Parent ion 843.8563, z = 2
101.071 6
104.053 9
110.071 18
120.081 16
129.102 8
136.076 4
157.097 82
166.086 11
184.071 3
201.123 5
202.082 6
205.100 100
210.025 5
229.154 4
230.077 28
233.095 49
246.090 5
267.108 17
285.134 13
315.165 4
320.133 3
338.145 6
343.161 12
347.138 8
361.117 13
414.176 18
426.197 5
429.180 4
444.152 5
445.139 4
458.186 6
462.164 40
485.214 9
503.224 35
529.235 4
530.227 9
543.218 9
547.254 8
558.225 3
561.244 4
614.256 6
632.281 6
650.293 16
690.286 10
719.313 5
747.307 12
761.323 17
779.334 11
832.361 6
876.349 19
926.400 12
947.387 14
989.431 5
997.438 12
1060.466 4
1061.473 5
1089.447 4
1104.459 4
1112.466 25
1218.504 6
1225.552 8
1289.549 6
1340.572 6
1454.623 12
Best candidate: TMNDIDAFEFHEAF (near certain)
Modified residues: none
Theoretical neutral mass: 1685.7032 Da
Precursor error: -3.0 ppm
Share of listed intensity explained: 67%
Backbone bonds with an ion: 10 of 13
Protein: Trifunctional enzyme subunit beta, mitochondrial (HADHB, P55084)
Protein positions: 369-382
Precursor neutral mass: 1685.698 Da
Assigned peaks:
101.071 6 unassigned
104.053 9 Imm-M
110.071 18 Imm-H
120.081 16 Imm-F
129.102 8 unassigned
136.076 4 unassigned
157.097 82 unassigned
166.086 11 y1
184.071 3 unassigned
201.123 5 unassigned
202.082 6 int ND-28
205.100 100 a2
210.025 5 unassigned
229.154 4 unassigned
230.077 28 int ND
233.095 49 b2
246.090 5 int MN
267.108 17 int HE
285.134 13 int FH
315.165 4 unassigned
320.133 3 int HEA-18
338.145 6 int HEA
343.161 12 int NDI
347.138 8 b3
361.117 13 int MND
414.176 18 int EFH
426.197 5 unassigned
429.180 4 unassigned
444.152 5 b4-18
445.139 4 b4-17
458.186 6 int NDID
462.164 40 b4
485.214 9 y4-18
503.224 35 y4
529.235 4 unassigned
530.227 9 unassigned
543.218 9 int EFHE
547.254 8 unassigned
558.225 3 b5-17
561.244 4 int FEFH
614.256 6 unassigned
632.281 6 y5-18
650.293 16 y5
690.286 10 unassigned
719.313 5 unassigned
747.307 12 unassigned
761.323 17 unassigned
779.334 11 y6
832.361 6 unassigned
876.349 19 unassigned
926.400 12 y7
947.387 14 unassigned
989.431 5 unassigned
997.438 12 y8
1060.466 4 unassigned
1061.473 5 unassigned
1089.447 4 unassigned
1104.459 4 unassigned
1112.466 25 y9
1218.504 6 unassigned
1225.552 8 y10
1289.549 6 unassigned
1340.572 6 y11
1454.623 12 y12

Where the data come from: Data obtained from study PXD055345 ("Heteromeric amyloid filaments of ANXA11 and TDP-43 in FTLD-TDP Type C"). Sample source (organism): Homo sapiens. Recorded for this sample: material: prefrontal cortex, sarkosyl-insoluble filament extract; clinical group: FTLD-TDP type C; extract: sarkosyl-insoluble, chymotrypsin digest; fraction: 2. The proteins underwent chymotrypsin digestion. These are HCD spectra acquired on Q Exactive Plus.